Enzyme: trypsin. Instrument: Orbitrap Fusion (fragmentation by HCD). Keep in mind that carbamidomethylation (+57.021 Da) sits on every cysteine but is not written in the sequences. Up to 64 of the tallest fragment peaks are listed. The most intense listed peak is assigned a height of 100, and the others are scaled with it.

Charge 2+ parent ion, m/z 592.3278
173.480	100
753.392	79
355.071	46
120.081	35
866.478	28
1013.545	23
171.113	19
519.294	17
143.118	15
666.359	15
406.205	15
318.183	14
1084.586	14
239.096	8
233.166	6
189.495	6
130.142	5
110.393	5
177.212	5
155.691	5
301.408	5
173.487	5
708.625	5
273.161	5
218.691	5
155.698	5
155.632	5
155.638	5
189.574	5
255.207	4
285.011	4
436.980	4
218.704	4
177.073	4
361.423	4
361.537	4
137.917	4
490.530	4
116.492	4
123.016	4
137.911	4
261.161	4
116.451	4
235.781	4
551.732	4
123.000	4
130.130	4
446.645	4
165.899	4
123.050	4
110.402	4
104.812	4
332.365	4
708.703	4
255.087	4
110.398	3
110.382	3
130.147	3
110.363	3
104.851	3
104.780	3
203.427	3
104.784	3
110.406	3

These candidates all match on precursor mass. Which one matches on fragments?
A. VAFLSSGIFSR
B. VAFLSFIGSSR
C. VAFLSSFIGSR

VAFLSFIGSSR, choice B.

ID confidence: near certain
Peak identities:
406.205,y4
519.294,y5
666.359,y6
753.392,y7
866.478,y8
1013.545,y9
1084.586,y10
171.113,b2
318.183,b3
143.118,a2
233.166,internal-FL-CO
261.161,internal-FL
120.081,immonium F